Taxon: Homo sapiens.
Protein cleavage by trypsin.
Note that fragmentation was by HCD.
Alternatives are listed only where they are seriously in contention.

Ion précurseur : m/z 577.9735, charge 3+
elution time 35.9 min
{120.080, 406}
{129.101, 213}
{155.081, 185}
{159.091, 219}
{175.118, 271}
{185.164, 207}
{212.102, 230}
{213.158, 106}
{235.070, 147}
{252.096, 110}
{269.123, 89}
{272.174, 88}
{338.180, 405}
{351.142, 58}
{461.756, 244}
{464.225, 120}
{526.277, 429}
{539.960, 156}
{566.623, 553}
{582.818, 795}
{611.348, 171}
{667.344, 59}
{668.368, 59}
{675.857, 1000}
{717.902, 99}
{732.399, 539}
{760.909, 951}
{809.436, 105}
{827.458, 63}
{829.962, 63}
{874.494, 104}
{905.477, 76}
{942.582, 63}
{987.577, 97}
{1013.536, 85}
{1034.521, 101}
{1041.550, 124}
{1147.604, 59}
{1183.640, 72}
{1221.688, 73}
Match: NPGLWLESVRLEYR (99%)
PTMs: none
Formula: C79H122N22O22
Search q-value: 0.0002
Source protein: Pre-mRNA-processing factor 6 (PRPF6, O94906)
Residues: 776-789
Species: Homo sapiens
Peak annotations:
155.081: internal-PG
159.091: imm(W)
175.118: y1+
212.102: b2+
252.096: b3-NH3+
269.123: b3+
338.180: y2+
461.756: y7++
526.277: y8++
539.960: y13+++
582.818: y9++
667.344: y10-NH3++
675.857: y10++
732.399: y11++
760.909: y12++
809.436: y13++
905.477: y7-NH3+
1034.521: y8-NH3+
1147.604: y9-NH3+